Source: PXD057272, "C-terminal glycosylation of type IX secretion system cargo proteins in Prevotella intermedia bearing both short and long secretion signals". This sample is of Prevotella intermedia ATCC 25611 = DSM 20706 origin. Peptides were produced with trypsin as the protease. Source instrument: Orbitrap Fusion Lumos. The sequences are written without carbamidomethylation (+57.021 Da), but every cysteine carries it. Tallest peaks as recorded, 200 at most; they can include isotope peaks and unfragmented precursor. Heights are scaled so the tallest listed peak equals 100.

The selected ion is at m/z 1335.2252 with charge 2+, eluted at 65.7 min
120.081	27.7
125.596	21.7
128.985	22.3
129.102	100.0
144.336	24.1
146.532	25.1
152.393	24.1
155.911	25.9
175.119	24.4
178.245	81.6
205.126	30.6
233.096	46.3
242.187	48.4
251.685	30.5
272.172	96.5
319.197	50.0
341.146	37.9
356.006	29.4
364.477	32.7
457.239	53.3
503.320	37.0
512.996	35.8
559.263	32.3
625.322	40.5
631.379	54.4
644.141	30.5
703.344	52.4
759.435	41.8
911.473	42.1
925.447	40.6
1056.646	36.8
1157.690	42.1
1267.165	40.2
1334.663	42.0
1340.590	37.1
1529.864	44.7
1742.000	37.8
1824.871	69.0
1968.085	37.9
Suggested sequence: TMLKDNPELVEEITALIQQAITAK (high, 90%)
Explained intensity: 31% | Bonds covered: 8 of 23 | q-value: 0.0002 | Source protein: Protein RecA (recA, A0A2G9IEI4) | Protein's organism: Prevotella intermedia | Stretches of unproven order: T1-M2, L3-N6, P7-I13, A15-I17, A20-I21, T22-K24
Assignments: 129.10 is y1-H2O | 631.38 is y6 | 703.34 is b6 | 319.20 is y3 | 233.10 is b2 | 1157.69 is y11 | 759.44 is y7 | 341.15 is int(NPE) | 503.32 is y5 | 1056.65 is y10